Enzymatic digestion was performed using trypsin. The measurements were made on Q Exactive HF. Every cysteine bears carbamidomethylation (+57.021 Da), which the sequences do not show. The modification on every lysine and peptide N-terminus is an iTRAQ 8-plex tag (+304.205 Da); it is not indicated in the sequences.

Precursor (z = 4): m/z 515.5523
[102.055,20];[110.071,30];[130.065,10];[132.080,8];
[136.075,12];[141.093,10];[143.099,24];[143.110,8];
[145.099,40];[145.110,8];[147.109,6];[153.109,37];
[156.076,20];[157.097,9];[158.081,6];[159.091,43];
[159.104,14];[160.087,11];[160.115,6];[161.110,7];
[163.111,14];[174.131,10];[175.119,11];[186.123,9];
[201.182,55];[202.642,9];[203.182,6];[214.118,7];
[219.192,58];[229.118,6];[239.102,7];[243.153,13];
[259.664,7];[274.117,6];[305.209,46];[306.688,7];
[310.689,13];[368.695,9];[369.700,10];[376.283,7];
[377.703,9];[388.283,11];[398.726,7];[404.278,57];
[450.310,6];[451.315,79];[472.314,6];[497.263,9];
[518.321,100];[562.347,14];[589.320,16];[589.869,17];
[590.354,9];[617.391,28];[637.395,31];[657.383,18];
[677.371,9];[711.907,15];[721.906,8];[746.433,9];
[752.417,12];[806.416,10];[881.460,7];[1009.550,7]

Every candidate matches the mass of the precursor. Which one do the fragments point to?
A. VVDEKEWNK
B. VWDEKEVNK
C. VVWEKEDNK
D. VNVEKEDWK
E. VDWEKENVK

VNVEKEDWK (D).

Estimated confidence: firm
Fragment assignments: b2 (518.321), y1 (451.315), b1 (404.278), tag ion (305.209), W immonium (159.091), y2 (637.395), b3 (617.391), E immonium (102.055), y5²⁺ (657.383), b5²⁺ (589.869), b7²⁺ (711.907), y2-NH3²⁺ (310.689), y3 (752.417), int. EKED (806.416), int. KED (677.371), b4 (746.433), y6²⁺ (721.906), y4 (881.460), a1 (376.283)